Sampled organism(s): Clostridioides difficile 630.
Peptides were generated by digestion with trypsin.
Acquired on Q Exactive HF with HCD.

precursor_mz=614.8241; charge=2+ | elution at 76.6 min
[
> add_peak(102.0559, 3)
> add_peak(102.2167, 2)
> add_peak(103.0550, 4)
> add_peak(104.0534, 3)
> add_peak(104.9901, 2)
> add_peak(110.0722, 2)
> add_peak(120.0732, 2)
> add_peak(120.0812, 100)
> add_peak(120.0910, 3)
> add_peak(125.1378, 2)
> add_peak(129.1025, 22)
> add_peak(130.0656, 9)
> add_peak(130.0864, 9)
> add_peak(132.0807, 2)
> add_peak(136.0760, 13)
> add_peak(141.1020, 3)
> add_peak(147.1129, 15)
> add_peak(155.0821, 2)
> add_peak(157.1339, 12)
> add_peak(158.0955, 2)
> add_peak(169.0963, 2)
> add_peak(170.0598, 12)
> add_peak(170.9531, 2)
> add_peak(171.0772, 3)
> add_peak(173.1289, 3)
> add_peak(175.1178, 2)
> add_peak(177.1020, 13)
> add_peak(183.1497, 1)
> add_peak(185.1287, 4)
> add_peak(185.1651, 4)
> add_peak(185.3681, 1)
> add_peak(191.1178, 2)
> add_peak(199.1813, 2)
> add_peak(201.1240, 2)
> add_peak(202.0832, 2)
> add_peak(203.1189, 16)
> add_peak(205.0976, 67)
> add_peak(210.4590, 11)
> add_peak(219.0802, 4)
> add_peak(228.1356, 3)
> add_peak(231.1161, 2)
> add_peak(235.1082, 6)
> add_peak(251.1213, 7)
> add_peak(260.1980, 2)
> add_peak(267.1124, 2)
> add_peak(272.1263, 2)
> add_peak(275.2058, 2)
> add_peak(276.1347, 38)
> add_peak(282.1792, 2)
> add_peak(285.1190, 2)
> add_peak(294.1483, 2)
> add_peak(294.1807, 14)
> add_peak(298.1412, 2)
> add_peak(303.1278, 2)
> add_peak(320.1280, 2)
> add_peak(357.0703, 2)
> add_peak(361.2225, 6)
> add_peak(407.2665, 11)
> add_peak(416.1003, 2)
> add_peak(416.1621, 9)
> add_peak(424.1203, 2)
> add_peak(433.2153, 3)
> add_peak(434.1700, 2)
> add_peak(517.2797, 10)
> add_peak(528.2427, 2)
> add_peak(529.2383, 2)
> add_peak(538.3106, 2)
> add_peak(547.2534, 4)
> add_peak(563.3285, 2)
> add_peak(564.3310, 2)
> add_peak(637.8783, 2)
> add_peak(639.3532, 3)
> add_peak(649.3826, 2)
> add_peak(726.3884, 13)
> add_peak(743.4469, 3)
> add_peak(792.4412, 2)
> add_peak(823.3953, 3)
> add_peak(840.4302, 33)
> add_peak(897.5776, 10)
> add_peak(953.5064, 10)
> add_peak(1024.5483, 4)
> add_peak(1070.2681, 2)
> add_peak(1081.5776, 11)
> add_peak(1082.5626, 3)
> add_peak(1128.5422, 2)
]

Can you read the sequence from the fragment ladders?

In neutral form, the 2+ precursor at m/z 614.8241 has a mass of 1227.634 Da.

y-ion ladder, read starting at the C-terminus, from H2O plus a proton (19.018):
y1 147.1129: +128.0951 = K
y2 294.1807: +147.0678 = F
y3 407.2665: +113.0858 = L/I
y4 538.3106: +131.0441 = M
y5 639.3532: +101.0426 = T
y6 726.3884: +87.0352 = S
y7 840.4302: +114.0418 = N
y8 953.5064: +113.0762 = L/I
y9 1024.5483: +71.0419 = A
y10 1081.5776: +57.0293 = G
From the final y ion to the whole peptide (MH+): 147.06 = F

For the b series, read from the N-terminus and start from a proton (1.007):
b2 205.0976: +204.0903 = a gap that may be F + G (this step gives no order)
b3 276.1347: +71.0371 = A

The peptide that matches is FGAINSTMLFK, with a calculated mass of 1227.632 Da. The masses do not tell L from I, so that choice is not read from the ladders.

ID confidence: almost certain, 99%
Peaks accounted for: 104.0534 -> M immonium, 120.0812 -> F immonium, 129.1025 -> y1-H2O, 130.0864 -> y1-NH3, 147.1129 -> y1, 157.1339 -> internal AI-CO, 177.1020 -> a2, 185.1287 -> internal AI, 202.0832 -> internal NS, 205.0976 -> b2, 228.1356 -> internal IN, 276.1347 -> b3, 285.1190 -> internal NST-H2O, 294.1807 -> y2, 303.1278 -> internal NST, 320.1280 -> internal STM, 407.2665 -> y3, 433.2153 -> internal STML, 434.1700 -> internal NSTM, 538.3106 -> y4, 639.3532 -> y5, 726.3884 -> y6, 823.3953 -> y7-NH3, 840.4302 -> y7, 953.5064 -> y8, 1024.5483 -> y9, 1081.5776 -> y10